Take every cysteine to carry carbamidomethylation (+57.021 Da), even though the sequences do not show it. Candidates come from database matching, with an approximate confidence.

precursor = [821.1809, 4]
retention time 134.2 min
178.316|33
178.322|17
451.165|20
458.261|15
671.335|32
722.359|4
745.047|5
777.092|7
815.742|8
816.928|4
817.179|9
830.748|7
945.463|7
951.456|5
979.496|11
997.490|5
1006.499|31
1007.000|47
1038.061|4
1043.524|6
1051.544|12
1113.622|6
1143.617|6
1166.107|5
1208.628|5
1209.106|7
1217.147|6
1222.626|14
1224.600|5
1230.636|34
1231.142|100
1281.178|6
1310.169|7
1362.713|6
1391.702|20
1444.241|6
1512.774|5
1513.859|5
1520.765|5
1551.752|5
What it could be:
* LQHYYQFQVVLKPNPDNFQELYLGSLK (prob. 90%)
Modified residues: none | Elemental formula: C155H229N37O42 | Intensity explained: 19% | Bond coverage: 10 of 26 | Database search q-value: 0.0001 | Stretches of unproven order: L1-Q2, Q8-V9, V10-N17, F18-L21, L23-K27
Annotation:
mz,ion
1038.061,y18^2
1143.617,z20^2
1217.147,z21^2
1281.178,z22^2
1362.713,z23^2
1444.241,z24^2
1512.774,z25^2
722.359,c5
997.490,c7
1051.544,c17^2
1310.169,c21^2
1391.702,c22^2
816.928,parent-NH3^4
817.179,parent-NH3^4 iso1

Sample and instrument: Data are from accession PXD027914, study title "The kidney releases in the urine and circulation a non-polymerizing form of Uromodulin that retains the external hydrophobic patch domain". Sample conditions: organism: Homo sapiens; method: Orbitrap Fusion Lumos, trypsin digest, EThcD. Proteins were cut into peptides with trypsin. Frag. method: EThcD.